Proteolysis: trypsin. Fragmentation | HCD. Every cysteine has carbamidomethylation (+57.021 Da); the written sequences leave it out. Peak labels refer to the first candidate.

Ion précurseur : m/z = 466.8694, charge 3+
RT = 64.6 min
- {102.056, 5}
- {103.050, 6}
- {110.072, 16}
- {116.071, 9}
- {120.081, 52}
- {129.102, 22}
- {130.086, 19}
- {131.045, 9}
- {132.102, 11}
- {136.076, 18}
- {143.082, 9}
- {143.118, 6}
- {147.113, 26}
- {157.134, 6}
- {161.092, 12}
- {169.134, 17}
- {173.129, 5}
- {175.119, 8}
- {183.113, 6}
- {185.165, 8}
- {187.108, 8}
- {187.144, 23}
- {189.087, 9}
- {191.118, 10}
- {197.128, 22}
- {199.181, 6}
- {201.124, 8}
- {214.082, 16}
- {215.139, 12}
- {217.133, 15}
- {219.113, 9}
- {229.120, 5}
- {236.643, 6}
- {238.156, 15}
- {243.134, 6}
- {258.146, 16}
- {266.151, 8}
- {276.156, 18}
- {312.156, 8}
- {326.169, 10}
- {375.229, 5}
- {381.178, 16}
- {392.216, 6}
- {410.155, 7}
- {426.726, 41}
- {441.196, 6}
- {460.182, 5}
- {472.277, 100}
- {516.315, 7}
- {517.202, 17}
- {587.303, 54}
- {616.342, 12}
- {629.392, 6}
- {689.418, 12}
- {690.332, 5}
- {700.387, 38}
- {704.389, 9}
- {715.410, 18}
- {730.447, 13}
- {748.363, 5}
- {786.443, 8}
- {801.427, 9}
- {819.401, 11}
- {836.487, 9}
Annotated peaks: immonium E at 102.056, immonium H at 110.072, immonium F at 120.081, y1 at 132.102, a2 at 187.108, y2-H2O at 201.124, b8++ at 460.182, b9++ at 517.202
Peptide: DVHDGHEENFSI [low, 55%]; TIQYEDEDEEK [very low, 20%]; another sequence or form [very low, 25%]
Another sequence also explains some of the peaks.
Neutral mass: 1397.586 Da